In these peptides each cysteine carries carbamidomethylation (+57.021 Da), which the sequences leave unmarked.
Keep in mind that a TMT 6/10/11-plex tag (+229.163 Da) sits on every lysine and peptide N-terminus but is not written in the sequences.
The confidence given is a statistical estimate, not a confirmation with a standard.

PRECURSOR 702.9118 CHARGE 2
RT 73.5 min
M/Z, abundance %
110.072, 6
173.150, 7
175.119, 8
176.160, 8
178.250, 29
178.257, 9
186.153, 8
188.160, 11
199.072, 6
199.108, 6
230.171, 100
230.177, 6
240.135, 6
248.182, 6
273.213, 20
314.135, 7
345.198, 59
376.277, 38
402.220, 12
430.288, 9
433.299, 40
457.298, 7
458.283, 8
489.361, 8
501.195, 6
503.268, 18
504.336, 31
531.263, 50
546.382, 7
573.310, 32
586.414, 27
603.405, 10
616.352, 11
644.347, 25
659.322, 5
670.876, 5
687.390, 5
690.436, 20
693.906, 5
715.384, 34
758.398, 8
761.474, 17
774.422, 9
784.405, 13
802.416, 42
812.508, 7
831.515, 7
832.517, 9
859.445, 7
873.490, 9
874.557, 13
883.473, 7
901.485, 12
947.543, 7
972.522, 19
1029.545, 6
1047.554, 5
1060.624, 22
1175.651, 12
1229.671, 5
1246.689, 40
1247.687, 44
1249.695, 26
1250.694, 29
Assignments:
mz,ion
230.171,tag ion
345.198,b1+
531.263,b3+
802.416,b6+
433.299,y2+
376.277,y1+
715.384,b5+
504.336,y3+
644.347,b4+
1060.624,y9+
690.436,y5+
972.522,b8+
503.268,a3+
761.474,y6+
784.405,b6-H2O+
874.557,y7+
901.485,b7+
402.220,b2+
616.352,a4+
603.405,y4+
774.422,a6+
873.490,a7+
883.473,b7-H2O+
1029.545,b9+
687.390,a5+
693.906,precursor-H2O++
Possible peptides:
#1 DGELASVAGK: very strong, 99%
Formula: C55[13C]8H107N13[15N]2O20
Precursor error: +4.6 ppm
Cleavages seen: 9 of 9
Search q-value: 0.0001
Source protein: ATP-dependent DNA helicase RecG (Dhaf_3834, B8FS62)
Order taken from the database: none

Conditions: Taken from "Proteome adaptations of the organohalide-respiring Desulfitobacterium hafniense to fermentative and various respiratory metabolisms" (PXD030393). Material from Desulfitobacterium hafniense DCB-2 was analysed. Sample conditions: strain: DCB-2; material: cells; extract: OFF-Gel peptide fraction; fraction: 01. The digestion used trypsin. Instrument used: Orbitrap Fusion Lumos. Fragmentation used: HCD.